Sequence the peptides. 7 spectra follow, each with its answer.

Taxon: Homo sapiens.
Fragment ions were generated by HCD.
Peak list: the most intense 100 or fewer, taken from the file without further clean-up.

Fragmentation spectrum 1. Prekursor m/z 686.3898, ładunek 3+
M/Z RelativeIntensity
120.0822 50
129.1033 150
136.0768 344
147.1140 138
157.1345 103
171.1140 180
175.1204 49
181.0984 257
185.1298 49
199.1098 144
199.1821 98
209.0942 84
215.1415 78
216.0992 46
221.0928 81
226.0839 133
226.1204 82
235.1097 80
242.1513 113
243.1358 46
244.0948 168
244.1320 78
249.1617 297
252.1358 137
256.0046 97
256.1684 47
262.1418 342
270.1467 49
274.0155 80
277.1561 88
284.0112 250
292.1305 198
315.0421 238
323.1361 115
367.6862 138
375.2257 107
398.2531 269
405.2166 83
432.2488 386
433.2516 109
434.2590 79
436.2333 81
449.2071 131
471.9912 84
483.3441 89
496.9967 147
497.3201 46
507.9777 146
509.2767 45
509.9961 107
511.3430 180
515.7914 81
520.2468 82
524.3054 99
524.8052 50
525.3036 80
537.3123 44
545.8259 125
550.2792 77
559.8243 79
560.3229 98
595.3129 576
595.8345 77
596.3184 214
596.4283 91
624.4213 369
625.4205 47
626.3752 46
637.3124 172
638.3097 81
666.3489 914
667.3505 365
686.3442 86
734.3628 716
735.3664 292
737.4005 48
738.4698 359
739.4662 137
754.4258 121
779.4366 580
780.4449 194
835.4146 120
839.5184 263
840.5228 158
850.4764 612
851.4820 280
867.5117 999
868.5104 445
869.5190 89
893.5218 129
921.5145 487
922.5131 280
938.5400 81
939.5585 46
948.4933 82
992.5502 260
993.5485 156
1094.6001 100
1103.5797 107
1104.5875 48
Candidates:
1) [Carbamyl]-VLRVINEPTAAALAYGLDK (99%)
Chemical formula: C92H153N25O28
Calculated monoisotopic mass: 2056.1317 Da
Mass error: +7.7 ppm
Intensity explained: 68%
Backbone bonds with an ion: 15 of 18
Organism: Homo sapiens
Peaks accounted for:
147.11	y1
262.14	y2
375.23	y3
432.25	y4
595.31	y5
666.35	y6
779.44	y7
850.48	y8
921.51	y9
992.55	y10
595.83	y12^2
256.17	b2
511.34	b4
624.42	b5
738.47	b6
867.51	b7
129.10	y1-H2O
244.13	y2-H2O
524.31	b9-H2O^2
559.82	b10-H2O^2
560.32	b10-NH3^2
483.34	a4
596.43	a5
839.52	a7
157.13	internal-AL-CO
171.11	internal-GL
181.10	internal-PT-H2O
185.13	internal-AL
199.11	internal-PT
216.10	internal-NE-CO
221.09	internal-YG
226.08	internal-NE-H2O
235.11	internal-AY
244.09	internal-NE
252.14	internal-PTA-H2O
270.15	internal-PTA
292.13	internal-AYG
405.22	internal-LAYG
449.21	internal-YGLD
525.30	internal-PTAAAL
136.08	Imm-Y
433.25	y4 iso1
524.81	b9-H2O^2 iso1
596.32	y5 iso1
625.42	b5 iso1
667.35	y6 iso1
780.44	y7 iso1
840.52	a7 iso1
851.48	y8 iso1
868.51	b7 iso1
869.52	b7 iso2
922.51	y9 iso1
993.55	y10 iso1

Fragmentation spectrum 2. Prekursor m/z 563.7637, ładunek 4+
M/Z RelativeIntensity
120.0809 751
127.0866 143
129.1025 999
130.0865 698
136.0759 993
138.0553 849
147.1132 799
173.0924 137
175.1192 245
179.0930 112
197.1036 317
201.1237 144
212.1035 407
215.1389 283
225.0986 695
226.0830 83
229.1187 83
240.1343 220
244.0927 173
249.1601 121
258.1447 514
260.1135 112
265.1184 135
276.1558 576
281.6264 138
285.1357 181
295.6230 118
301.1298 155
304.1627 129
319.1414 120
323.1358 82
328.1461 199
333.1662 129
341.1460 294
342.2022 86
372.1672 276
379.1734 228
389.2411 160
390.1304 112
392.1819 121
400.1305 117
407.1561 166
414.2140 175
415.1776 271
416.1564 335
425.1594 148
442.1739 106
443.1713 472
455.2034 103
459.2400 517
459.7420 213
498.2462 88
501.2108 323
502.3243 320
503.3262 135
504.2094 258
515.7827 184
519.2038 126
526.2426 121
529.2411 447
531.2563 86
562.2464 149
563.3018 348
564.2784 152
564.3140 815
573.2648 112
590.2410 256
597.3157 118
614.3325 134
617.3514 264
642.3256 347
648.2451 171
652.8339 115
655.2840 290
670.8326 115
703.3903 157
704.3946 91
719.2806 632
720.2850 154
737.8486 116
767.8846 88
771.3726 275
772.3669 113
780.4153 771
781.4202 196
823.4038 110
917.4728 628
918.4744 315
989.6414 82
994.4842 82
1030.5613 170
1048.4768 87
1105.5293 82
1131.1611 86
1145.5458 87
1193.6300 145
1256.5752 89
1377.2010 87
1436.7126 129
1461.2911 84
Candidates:
1) AM[Oxidation]SHFEPNEYIHYDLLEK (99%)
Chemical formula: C102H146N24O32S
Calculated monoisotopic mass: 2251.0256 Da
Mass error: +0.1 ppm
Intensity explained: 70%
Backbone bonds with an ion: 13 of 17
Organism: Homo sapiens
Peaks accounted for:
147.11	y1
276.16	y2
389.24	y3
502.32	y4
617.35	y5
780.42	y6
917.47	y7
459.24	y7^2
1030.56	y8
515.78	y8^2
1193.63	y9
597.32	y9^2
1436.71	y11
443.17	b4
590.24	b5
295.62	b5^2
719.28	b6
129.10	y1-H2O
130.09	y1-NH3
258.14	y2-H2O
652.83	y10-H2O^2
379.17	b4-CH4SO
425.16	b4-H2O
526.24	b5-CH4SO
655.28	b6-CH4SO
415.18	a4
562.25	a5
197.10	internal-SH-CO
201.12	internal-DL-CO
212.10	internal-PN
225.10	internal-SH
226.08	internal-NE-H2O
229.12	internal-DL
244.09	internal-NE
285.14	internal-HF
301.13	internal-HY
323.14	internal-EPN-H2O
341.15	internal-EPN
342.20	internal-DLL
372.17	internal-SHF
392.18	internal-YDL
407.16	internal-NEY
414.21	internal-YIH
416.16	internal-HYD
501.21	internal-SHFE
504.21	internal-PNEY
519.20	internal-M[Oxidation]SHF
529.24	internal-IHYD
120.08	Imm-F
136.08	Imm-Y
459.74	y7^2 iso1
503.33	y4 iso1
720.29	b6 iso1
781.42	y6 iso1
918.47	y7 iso1

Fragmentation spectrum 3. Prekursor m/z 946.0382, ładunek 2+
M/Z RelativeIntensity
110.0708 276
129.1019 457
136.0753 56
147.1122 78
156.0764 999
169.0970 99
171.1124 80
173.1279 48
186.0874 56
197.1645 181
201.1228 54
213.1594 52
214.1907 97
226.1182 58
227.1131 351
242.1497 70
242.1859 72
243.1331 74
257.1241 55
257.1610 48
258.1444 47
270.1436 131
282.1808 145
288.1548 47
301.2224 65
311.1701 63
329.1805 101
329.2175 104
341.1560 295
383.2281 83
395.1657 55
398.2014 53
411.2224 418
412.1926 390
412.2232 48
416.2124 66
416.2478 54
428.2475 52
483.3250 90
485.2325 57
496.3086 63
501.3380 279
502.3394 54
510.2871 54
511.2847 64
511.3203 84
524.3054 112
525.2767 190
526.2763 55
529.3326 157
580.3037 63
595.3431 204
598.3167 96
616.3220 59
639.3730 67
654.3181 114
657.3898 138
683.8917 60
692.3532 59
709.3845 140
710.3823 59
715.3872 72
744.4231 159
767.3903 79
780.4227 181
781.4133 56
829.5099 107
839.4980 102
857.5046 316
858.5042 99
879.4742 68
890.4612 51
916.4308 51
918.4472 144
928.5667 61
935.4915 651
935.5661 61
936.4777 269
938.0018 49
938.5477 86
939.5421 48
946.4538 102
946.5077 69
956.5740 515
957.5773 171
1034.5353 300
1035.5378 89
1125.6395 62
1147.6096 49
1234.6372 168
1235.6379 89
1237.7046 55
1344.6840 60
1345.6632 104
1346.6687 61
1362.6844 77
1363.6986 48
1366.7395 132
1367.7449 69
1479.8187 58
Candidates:
1) KISSIQSIVPALEIANAH (99%)
Chemical formula: C84H143N23O26
Calculated monoisotopic mass: 1890.0575 Da
Mass error: +2.3 ppm
Intensity explained: 62%
Backbone bonds with an ion: 14 of 17
Organism: Homo sapiens
Peaks accounted for:
156.08	y1
227.11	y2
341.16	y3
412.19	y4
525.28	y5
654.32	y6
935.49	y9
242.19	b2
329.22	b3
416.25	b4
529.33	b5
657.39	b6
744.42	b7
857.50	b8
956.57	b9
683.89	b13^2
395.17	y4-NH3
511.32	b5-H2O
839.50	b8-H2O
214.19	a2
301.22	a3
501.34	a5
829.51	a8
169.10	internal-PA
173.13	internal-IS-CO
186.09	internal-AN
201.12	internal-IS
213.16	internal-IV
242.15	internal-IQ
243.13	internal-LE
257.12	internal-ANA
270.14	internal-ISS-H2O
282.18	internal-PAL
288.15	internal-ISS
311.17	internal-SIQ-H2O
329.18	internal-SIQ
411.22	internal-PALE
416.21	internal-SSIQ
428.25	internal-QSIV
524.31	internal-PALEI
595.34	internal-PALEIA
110.07	Imm-H
412.22	internal-PALE iso1
502.34	a5 iso1
526.28	y5 iso1
858.50	b8 iso1
957.58	b9 iso1

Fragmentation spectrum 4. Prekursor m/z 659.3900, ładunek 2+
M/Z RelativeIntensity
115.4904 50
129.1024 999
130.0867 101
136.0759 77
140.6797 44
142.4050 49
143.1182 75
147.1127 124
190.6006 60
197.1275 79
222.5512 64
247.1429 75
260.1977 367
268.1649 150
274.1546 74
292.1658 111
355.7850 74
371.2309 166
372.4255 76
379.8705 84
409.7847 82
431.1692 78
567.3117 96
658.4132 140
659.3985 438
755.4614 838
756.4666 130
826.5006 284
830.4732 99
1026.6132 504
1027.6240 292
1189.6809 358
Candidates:
1) KYSLAPVAVELK (99%)
Chemical formula: C62H104N14O17
Calculated monoisotopic mass: 1316.7704 Da
Mass error: -3.7 ppm
Intensity explained: 76%
Backbone bonds with an ion: 7 of 11
Organism: Homo sapiens
Peaks accounted for:
147.11	y1
260.20	y2
755.46	y7
826.50	y8
1026.61	y10
1189.68	y11
292.17	b2
830.47	b8
129.10	y1-H2O
130.09	y1-NH3
371.23	y3-H2O
274.15	b2-H2O
197.13	internal-PV
268.16	internal-APV
136.08	Imm-Y
756.47	y7 iso1
1027.62	y10 iso1

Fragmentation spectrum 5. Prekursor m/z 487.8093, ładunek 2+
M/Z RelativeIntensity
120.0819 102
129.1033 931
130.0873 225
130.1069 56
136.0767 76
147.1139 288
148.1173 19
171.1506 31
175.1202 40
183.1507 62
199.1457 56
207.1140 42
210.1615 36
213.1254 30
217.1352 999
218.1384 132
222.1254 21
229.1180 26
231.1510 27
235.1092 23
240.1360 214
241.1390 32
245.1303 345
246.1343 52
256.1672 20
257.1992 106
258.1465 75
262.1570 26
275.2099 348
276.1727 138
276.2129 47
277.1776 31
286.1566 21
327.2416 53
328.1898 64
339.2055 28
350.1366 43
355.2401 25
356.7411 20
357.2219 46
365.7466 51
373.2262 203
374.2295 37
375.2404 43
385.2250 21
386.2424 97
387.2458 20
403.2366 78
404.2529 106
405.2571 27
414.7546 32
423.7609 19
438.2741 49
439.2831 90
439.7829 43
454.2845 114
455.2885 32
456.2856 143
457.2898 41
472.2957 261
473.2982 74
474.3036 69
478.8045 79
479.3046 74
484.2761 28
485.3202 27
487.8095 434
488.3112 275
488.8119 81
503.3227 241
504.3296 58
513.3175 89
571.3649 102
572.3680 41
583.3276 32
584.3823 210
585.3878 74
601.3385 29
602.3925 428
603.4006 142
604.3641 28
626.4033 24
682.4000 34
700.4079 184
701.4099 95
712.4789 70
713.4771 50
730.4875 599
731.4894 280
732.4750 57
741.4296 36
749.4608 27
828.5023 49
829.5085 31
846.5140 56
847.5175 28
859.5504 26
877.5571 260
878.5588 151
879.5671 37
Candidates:
1) PFKVVEKK (99%)
Chemical formula: C47H79N11O11
Calculated monoisotopic mass: 973.5961 Da
Mass error: +8.2 ppm
Intensity explained: 89%
Backbone bonds with an ion: 7 of 7
Organism: Homo sapiens
Peaks accounted for:
147.11	y1
275.21	y2
404.25	y3
503.32	y4
602.39	y5
730.49	y6
365.75	y6^2
877.56	y7
439.28	y7^2
245.13	b2
373.23	b3
472.30	b4
571.36	b5
700.41	b6
828.50	b7
414.75	b7^2
129.10	y1-H2O
130.09	y1-NH3
257.20	y2-H2O
386.24	y3-H2O
584.38	y5-H2O
712.48	y6-H2O
356.74	y6-H2O^2
859.55	y7-H2O
454.28	b4-H2O
682.40	b6-H2O
217.14	a2
478.80	precursor-H2O^2
487.81	precursor^2
171.15	internal-VV-CO
199.15	internal-VV
229.12	internal-VE
240.14	internal-EK-H2O
258.15	internal-EK
276.17	internal-FK
327.24	internal-KVV
328.19	internal-VVE
375.24	internal-FKV
456.29	internal-KVVE
120.08	Imm-F
130.11	y1-H2O iso1
148.12	y1 iso1
218.14	a2 iso1
241.14	internal-EK-H2O iso1
246.13	b2 iso1
276.21	y2 iso1
277.18	internal-FK iso1
374.23	b3 iso1
387.25	y3-H2O iso1
405.26	y3 iso1
439.78	y7^2 iso1
455.29	b4-H2O iso1
457.29	internal-KVVE iso1
473.30	b4 iso1
479.30	precursor-H2O^2 iso1
488.31	precursor^2 iso1
488.81	precursor^2 iso2
504.33	y4 iso1
572.37	b5 iso1
585.39	y5-H2O iso1
603.40	y5 iso1
701.41	b6 iso1
713.48	y6-H2O iso1
731.49	y6 iso1
829.51	b7 iso1
878.56	y7 iso1
879.57	y7 iso2

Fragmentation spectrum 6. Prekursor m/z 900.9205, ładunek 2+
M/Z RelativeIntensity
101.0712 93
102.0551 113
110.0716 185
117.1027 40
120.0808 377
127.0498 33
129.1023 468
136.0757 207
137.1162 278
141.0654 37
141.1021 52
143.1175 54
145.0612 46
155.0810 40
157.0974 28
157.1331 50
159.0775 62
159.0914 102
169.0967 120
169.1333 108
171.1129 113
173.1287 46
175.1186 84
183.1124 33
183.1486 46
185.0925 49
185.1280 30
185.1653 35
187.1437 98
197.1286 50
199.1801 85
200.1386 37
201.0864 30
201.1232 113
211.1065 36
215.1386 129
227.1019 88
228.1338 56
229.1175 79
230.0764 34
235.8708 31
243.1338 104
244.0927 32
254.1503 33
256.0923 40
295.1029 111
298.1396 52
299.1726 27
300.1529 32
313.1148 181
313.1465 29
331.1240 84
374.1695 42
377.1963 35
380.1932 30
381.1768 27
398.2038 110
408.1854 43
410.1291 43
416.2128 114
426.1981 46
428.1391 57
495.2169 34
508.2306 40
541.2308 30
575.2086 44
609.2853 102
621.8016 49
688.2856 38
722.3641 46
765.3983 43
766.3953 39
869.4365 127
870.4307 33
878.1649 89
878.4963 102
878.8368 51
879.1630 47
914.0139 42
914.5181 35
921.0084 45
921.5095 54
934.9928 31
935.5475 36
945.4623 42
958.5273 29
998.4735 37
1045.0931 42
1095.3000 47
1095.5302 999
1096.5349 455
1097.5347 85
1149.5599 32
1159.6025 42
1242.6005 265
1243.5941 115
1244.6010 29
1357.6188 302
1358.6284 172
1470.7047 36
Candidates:
1) GN[Deamidated]GTIDFPEFLTMMAR (99%)
Chemical formula: C79H121N19O25S2
Calculated monoisotopic mass: 1799.8222 Da
Mass error: +2.3 ppm
Intensity explained: 44%
Backbone bonds with an ion: 12 of 15
Peaks accounted for:
175.12	y1
377.20	y3
508.23	y4
609.29	y5
722.36	y6
869.44	y7
998.47	y8
1095.53	y9
1242.60	y10
621.80	y10^2
1357.62	y11
1470.70	y12
230.08	b3
331.12	b4
313.11	b4-H2O
426.20	b5-H2O
541.23	b6-H2O
688.29	b7-H2O
145.06	a2
374.17	internal-FPE
102.06	Imm-E
120.08	Imm-F
1096.53	y9 iso1
1097.53	y9 iso2
1243.59	y10 iso1
1244.60	y10 iso2
1358.63	y11 iso1

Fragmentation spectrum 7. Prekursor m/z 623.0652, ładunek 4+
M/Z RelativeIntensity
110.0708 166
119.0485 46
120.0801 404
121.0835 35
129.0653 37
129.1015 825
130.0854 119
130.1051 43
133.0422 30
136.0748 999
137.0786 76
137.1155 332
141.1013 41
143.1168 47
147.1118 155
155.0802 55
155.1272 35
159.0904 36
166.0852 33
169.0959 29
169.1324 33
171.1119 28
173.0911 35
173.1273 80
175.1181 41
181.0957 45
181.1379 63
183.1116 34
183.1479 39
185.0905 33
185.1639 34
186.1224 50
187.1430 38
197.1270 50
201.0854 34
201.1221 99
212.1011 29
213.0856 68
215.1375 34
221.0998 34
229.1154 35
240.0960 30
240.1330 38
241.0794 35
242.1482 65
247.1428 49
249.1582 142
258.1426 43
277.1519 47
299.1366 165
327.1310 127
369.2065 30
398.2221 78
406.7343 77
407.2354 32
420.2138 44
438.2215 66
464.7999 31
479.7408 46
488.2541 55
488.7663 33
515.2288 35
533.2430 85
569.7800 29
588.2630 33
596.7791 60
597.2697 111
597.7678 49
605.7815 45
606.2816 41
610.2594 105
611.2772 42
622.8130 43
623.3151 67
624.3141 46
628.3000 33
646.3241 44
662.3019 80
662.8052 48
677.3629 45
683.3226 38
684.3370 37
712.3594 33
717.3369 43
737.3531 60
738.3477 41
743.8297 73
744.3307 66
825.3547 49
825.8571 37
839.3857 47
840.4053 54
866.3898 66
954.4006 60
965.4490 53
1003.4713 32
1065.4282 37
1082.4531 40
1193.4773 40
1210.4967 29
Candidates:
1) KYGKSLYYYIQQDTKGDYQK (90%)
Chemical formula: C115H169N27O35
Calculated monoisotopic mass: 2488.2274 Da
Mass error: +1.7 ppm
Intensity explained: 36%
Backbone bonds with an ion: 4 of 19
Peaks accounted for:
147.11	y1
420.21	y7^2
605.78	y10^2
646.32	b16^3
129.10	y1-H2O
130.09	y1-NH3
258.14	y2-NH3
533.24	y9-NH3^2
596.78	y10-H2O^2
597.27	y10-NH3^2
136.07	Imm-Y
130.11	y1-H2O iso1
137.08	Imm-Y iso1
597.77	y10-NH3^2 iso1
606.28	y10^2 iso1